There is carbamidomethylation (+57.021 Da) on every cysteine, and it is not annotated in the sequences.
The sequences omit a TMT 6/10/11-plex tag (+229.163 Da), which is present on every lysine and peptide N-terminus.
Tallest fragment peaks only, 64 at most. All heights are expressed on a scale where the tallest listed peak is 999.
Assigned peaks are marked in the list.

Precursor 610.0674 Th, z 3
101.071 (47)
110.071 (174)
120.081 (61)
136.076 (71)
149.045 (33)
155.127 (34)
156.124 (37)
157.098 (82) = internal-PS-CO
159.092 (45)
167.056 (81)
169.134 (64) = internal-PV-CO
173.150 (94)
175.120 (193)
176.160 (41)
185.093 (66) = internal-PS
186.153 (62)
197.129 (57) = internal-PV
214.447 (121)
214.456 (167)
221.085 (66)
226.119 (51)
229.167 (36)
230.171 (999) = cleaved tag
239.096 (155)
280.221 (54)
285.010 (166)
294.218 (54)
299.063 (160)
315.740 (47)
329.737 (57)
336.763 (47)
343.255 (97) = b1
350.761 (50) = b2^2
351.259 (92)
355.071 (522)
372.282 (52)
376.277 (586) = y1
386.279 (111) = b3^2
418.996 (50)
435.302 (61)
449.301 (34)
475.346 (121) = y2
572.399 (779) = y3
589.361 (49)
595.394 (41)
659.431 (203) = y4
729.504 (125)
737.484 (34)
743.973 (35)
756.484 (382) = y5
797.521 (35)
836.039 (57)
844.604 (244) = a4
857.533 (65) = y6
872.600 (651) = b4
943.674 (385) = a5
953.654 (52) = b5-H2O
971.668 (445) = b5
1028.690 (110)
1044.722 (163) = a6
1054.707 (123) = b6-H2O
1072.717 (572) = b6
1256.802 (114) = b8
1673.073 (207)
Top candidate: LKATVTPSPVK, 0.99
Elemental formula: C76[13C]12H153N16[15N]3O21
Matched intensity: 64%
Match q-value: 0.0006
Observed mass: 1827.180 Da
Order taken from the database: none

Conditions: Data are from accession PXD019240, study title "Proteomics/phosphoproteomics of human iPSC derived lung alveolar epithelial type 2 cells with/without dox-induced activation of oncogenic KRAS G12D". Organism(s): Homo sapiens. Experimental condition: strain: iPSC line with NKX2-1 GFP and SFTPC tdTomato reporters; material: iPSC-derived alveolar epithelial type 2 cells; genotype: doxycycline-inducible KRAS G12D in AAVS1; extract: whole proteome; tmt mix: doxycycline vs vehicle. The sample was digested using trypsin. Tandem mass spectra were obtained on Q Exactive HF-X. Processing: isotope clusters collapsed and converted to charge 1; other peaks left as measured.